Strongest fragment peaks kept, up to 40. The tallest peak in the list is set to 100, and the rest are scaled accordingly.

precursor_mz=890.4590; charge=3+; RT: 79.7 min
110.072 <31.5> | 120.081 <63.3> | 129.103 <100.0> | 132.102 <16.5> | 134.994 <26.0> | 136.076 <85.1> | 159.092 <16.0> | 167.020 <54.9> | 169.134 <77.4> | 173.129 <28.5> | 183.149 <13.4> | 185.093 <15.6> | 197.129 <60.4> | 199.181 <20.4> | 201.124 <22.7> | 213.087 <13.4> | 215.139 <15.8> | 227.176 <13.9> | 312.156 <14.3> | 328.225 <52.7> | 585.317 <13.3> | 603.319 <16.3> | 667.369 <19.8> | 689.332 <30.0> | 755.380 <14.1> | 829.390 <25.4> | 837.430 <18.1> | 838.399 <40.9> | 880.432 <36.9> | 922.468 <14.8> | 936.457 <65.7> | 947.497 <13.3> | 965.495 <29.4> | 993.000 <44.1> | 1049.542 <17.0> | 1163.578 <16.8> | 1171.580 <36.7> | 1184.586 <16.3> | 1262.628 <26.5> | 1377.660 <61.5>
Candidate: ALGSHREEPWVDPNSPVLLEDPVL, high
Formula: C120H185N31O38; Calculated mass: 2668.3497 Da; Mass error: +2.1 ppm; Matched intensity: 57%; Bonds covered: 9 of 23; Observed mass: 2668.355 Da
Assigned peaks: 132.102 y1 +L; 328.225 y3 +PV; 880.432 b8; 1262.628 b11 +PWV; 1377.660 b12 +D; 689.332 b12^2+; 838.399 b15^2+ +PNS; 936.457 b17^2+ +PV; 993.000 b18^2+ +L; 1049.542 b19^2+ +L; 1171.580 b21^2+ +ED; 667.369 y6-H2O; 829.390 b15-H2O^2+; 169.134 int PV-CO; 185.093 int SP; 197.129 int PV; 199.181 int LL-CO; 213.087 int DP; 227.176 int LL; 312.156 int VDP; 110.072 H immonium; 159.092 W immonium

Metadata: Species in the dataset: Escherichia coli and Homo sapiens. Sample details: strain: A549; material: cells. There was no protease digestion in this experiment. Fragmentation by HCD; spectra measured on Orbitrap Exploris 480.